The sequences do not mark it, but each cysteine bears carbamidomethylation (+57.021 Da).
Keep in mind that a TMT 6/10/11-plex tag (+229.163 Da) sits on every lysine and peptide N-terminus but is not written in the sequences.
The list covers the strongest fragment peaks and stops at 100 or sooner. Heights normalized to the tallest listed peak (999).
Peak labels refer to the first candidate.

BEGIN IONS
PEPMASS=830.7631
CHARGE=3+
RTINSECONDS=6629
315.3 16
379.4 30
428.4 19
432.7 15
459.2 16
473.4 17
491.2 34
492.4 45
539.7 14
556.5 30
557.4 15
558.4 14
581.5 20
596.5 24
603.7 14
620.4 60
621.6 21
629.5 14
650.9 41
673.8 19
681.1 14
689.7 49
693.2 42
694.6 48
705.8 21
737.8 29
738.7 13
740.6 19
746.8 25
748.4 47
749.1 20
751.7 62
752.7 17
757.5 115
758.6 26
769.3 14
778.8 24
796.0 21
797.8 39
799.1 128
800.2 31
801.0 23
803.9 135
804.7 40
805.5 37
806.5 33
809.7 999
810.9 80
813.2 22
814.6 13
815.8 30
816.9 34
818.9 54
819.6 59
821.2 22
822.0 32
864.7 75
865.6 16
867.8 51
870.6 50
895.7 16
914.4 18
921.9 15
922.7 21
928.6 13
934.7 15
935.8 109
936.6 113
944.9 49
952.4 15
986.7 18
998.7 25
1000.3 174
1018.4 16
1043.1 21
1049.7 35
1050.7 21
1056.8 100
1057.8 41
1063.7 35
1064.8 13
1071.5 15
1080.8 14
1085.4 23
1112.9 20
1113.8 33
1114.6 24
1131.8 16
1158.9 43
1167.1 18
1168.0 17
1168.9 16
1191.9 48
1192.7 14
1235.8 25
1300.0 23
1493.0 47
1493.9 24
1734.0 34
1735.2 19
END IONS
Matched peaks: b15++ (1000.3) | y6+ (757.5) | b7+ (935.8) | b16++ (1056.8) | b6+ (864.7) | b5+ (751.7) | y5+ (620.4) | b13++ (867.8) | b10++ (689.7) | b9+ (1191.9) | b4+ (694.6) | b11+ (1493.0) | y4+ (492.4) | b18++ (1158.9) | b8+ (1063.7) | y18++ (1049.7) | b13+ (1734.0) | y9+ (1113.8) | y3+ (379.4) | y6+ M+1 (758.6) | y8+ (998.7) | y9+ M+1 (1114.6) | b11+ M+1 (1493.9) | b9++ (596.5) | b17++ (1085.4) | y5+ M+1 (621.6) | b3+ (581.5) | b13+ M+1 (1735.2) | b5+ M+1 (752.7) | b6+ M+1 (865.6) | b9+ M+1 (1192.7) | b8+ M+1 (1064.8)
Peptide candidates:
* YSTIGLAQQWDQLHQLGM[Oxidation]R (prob. 0.99)
Mods: oxidation on M18
Precursor mass error: -0.5 ppm
Matched intensity: 33%
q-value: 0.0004
Protein: Spectrin alpha chain, erythrocytic 1 (Spta1, P08032)
Measured neutral mass: 2489.267 Da
Order taken from the database: S2-T3, Q12-L13

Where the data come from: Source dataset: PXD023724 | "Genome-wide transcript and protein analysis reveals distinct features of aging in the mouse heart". The specimen is from Mus musculus. Sample conditions: strain: Diversity Outbred; material: heart; mixed in run: 10 mice of ages 6, 12 and 18 months, both sexes. Digestion was done with trypsin. Acquisition: CID on Orbitrap Fusion. Expect fragment mass errors of up to 0.5 m/z.